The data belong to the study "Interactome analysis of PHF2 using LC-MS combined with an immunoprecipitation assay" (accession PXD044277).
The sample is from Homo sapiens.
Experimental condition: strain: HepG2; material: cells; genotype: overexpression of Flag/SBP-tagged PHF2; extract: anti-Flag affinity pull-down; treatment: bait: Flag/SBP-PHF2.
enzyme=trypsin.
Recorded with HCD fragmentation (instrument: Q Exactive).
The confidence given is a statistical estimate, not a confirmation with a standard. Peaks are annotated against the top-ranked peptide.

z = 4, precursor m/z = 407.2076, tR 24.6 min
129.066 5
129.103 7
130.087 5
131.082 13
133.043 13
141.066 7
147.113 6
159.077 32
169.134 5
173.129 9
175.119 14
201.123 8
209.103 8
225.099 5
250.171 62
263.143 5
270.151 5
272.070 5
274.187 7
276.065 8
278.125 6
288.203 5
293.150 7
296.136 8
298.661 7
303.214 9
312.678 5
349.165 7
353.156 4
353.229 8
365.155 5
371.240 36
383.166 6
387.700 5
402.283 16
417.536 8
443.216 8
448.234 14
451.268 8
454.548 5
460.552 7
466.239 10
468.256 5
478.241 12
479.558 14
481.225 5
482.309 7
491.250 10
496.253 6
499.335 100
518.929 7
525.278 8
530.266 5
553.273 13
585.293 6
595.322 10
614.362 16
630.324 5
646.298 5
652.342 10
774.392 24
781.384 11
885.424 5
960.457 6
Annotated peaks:
- 129.103: y1-H2O+
- 130.087: y1-NH3+
- 131.082: a2+
- 133.043: imm C(cam)
- 141.066: b2-H2O+
- 147.113: y1+
- 159.077: b2+
- 173.129: SI-CO internal
- 201.123: SI internal
- 209.103: AH internal
- 225.099: HS internal
- 250.171: y4++
- 276.065: C[Carbamidomethyl]D internal
- 278.125: SAH-H2O internal
- 296.136: SAH internal
- 303.214: y2+
- 349.165: b4-H2O+
- 353.229: PVR internal
- 383.166: SAHS internal
- 387.700: y6++
- 402.283: y3+
- 466.239: y11+++
- 468.256: DPVR internal
- 482.309: y4-NH3+
- 499.335: y4+
- 518.929: y13+++
- 530.266: y8++
- 614.362: y5+
- 630.324: y10++
- 774.392: y6+
- 960.457: y7+
What it could be:
1) ASAHSIVE[Carbamidomethyl]C[Carbamidomethyl]DPVRK - 85%
Formula: C67H112N22O23S
Monoisotopic mass: 1624.7991 Da
Share of listed intensity explained: 60%
Cleavages seen: 12 of 13
From protein: Kinesin-like protein KIF11 (KIF11, P52732)
Residues: 35-48
Order not shown by the fragments: S5-I6